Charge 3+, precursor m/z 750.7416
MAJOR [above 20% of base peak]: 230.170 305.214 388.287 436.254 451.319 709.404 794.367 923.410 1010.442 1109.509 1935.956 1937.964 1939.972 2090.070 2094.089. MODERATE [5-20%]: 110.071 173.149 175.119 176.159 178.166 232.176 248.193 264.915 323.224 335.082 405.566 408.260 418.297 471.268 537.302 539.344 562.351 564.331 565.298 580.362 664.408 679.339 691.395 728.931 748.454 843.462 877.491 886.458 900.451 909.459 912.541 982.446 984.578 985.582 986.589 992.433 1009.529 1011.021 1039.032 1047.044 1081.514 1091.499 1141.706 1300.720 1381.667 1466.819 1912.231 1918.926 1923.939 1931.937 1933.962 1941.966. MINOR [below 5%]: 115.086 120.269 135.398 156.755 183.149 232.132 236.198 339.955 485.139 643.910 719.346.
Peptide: (tmtpro)-MENDESVK(tmtpro)EEK(tmtpro) (prob. 0.99)
Modifications: a TMTpro tag on the N-terminus, a TMTpro tag on K8 and a TMTpro tag on K11; Chemical formula: C77[13C]21H163N17[15N]6O33S; Error: -0.1 ppm; Intensity explained: 42%; Backbone bonds with an ion: 10 of 10; Source protein: Myelin expression factor 2 (Myef2, Q8C854); Residues: 45-55; Protein's organism: Mus musculus; Order not fixed by the main ion series: none
Ions assigned: {"305.21": "intact tag", "408.26": "a1", "436.25": "b1", "451.32": "y1", "537.30": "a2", "562.35": "y2-H2O", "565.30": "b2", "580.36": "y2", "664.41": "y6++", "679.34": "b3", "691.40": "y3-H2O", "709.40": "y3", "728.93": "y7++", "748.45": "internal ESVK(tmtpro)", "794.37": "b4", "843.46": "y9++", "900.45": "b10++", "923.41": "b5", "982.45": "a6", "992.43": "b6-H2O", "1010.44": "b6", "1081.51": "a7", "1091.50": "b7-H2O", "1109.51": "b7", "1141.71": "y4"}

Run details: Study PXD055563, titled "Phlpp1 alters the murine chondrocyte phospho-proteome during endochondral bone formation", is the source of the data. The origin of the sample is Mus musculus. Recorded for this sample: material: chondrocytes; extract: total protein (unenriched); fraction: 07. Protease used: trypsin. Instrument = Orbitrap Fusion Lumos.